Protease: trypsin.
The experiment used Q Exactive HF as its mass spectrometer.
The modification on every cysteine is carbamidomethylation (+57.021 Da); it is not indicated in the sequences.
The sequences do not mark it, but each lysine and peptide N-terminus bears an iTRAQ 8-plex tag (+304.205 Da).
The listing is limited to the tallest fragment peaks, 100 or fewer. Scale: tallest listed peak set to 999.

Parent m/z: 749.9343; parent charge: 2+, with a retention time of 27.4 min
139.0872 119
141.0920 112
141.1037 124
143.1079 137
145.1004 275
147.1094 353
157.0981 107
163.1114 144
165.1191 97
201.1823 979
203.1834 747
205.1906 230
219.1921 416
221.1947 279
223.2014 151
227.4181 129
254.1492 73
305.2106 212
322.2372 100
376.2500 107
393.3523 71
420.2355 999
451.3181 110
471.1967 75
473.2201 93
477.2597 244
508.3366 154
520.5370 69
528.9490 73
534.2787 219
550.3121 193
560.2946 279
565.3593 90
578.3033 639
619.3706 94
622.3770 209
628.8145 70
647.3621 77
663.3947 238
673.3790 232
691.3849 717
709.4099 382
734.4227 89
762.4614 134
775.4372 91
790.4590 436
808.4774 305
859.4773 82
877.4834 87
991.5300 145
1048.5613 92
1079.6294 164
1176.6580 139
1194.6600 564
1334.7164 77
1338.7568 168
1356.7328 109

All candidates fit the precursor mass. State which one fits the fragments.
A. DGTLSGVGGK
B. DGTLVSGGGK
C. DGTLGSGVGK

B, sequence DGTLVSGGGK. In terms of matched b and y ions, the counts are 11 for A, 15 for B and 10 for C.

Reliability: near certain, 99%
Ion assignments: 305.2106 -> cleaved tag, 420.2355 -> b1, 451.3181 -> y1, 477.2597 -> b2, 508.3366 -> y2, 550.3121 -> a3, 560.2946 -> b3-H2O, 565.3593 -> y3, 578.3033 -> b3, 622.3770 -> y4, 663.3947 -> a4, 673.3790 -> b4-H2O, 691.3849 -> b4, 709.4099 -> y5, 762.4614 -> a5, 790.4590 -> b5, 808.4774 -> y6, 859.4773 -> b6-H2O, 877.4834 -> b6, 991.5300 -> b8, 1048.5613 -> b9, 1079.6294 -> y9